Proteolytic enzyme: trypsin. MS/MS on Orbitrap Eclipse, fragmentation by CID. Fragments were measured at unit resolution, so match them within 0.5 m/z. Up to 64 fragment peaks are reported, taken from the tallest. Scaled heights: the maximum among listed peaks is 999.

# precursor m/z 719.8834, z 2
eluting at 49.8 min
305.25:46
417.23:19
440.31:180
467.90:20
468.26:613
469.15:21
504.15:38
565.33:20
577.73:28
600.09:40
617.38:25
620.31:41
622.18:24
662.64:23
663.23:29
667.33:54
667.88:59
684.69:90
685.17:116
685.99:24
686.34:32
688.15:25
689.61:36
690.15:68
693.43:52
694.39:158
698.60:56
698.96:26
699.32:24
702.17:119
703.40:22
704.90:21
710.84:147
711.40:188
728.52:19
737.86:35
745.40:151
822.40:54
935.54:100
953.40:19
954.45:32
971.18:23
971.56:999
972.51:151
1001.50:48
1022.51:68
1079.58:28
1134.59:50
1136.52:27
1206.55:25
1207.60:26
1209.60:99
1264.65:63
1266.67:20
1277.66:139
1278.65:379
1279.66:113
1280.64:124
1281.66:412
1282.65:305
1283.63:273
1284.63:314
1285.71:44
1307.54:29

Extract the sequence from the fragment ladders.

The precursor is at m/z 719.8834, its charge is 2+, and its neutral mass is 1437.752 Da.

Beginning at water plus a proton (19.018), read the y ions from the C-terminus:
y? 417.23: +398.21 = a gap, left open
y? 617.38: +200.15 = perhaps A + E, or L/I + S, or T + V (order unknown)
y? 745.40: +128.02 = Q
y? 971.56: +226.16 = perhaps E + P, or L/I + L/I (order unknown)
Interval from the last y ion to the full peptide (MH+): 467.20 = Y with the terminal +304.21

b ions in order from the N-terminus, measured from a proton (1.007):
b1 468.26: +467.25 = Y with the terminal +304.21
b2 565.33: +97.07 = P
b3 694.39: +129.06 = E
b4 822.40: +128.01 = Q
b5 935.54: +113.14 = L/I
b6 1022.51: +86.97 = S
b7 1079.58: +57.07 = G
b8 1136.52: +56.94 = G
b9 1264.65: +128.13 = Q
Remainder from the last b ion to MH+ minus water: 156.10 = R

Match: [TMTpro]-YPEQLSGGQR, calculated mass 1437.754 Da. Note that the steps do not separate L from I.

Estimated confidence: high
Interpreted peaks: y4 (417.23), y6 +LS (617.38), y7 +Q (745.40), y9 +PE (971.56), b1 +[TMTpro]-Y (468.26), b2 +P (565.33), b3 +E (694.39), b4 +Q (822.40), b5 +L (935.54), b6 +S (1022.51), b7 +G (1079.58), b8 +G (1136.52), b9 +Q (1264.65), y9-18 (953.40), y9-17 (954.45), a1 (440.31), precursor-18^2 (710.84), b1 13C (469.15), y9 13C (972.51)